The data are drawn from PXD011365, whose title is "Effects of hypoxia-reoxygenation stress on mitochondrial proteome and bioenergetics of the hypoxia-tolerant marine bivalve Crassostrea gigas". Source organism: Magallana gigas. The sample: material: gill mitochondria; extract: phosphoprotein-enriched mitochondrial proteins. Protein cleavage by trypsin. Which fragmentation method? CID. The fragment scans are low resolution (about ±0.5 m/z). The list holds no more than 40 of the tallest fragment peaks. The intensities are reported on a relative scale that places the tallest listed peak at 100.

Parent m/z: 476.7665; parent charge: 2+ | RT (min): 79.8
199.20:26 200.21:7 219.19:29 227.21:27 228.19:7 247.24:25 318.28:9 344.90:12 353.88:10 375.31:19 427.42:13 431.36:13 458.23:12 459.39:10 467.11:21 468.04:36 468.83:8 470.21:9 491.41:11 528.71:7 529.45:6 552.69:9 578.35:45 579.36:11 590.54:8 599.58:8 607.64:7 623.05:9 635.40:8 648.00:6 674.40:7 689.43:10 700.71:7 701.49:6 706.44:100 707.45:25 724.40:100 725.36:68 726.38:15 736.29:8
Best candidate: VFQFLNGK, confident
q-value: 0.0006
Fragment annotation: 219.19 (a2), 247.24 (b2), 318.28 (y3), 353.88 (y6(2+)), 375.31 (b3), 427.42 (y7(2+)), 431.36 (y4), 468.04 (precursor-18(2+)), 578.35 (y5), 579.36 (y5+i), 635.40 (b5), 689.43 (y6-17), 706.44 (y6), 707.45 (y6+i)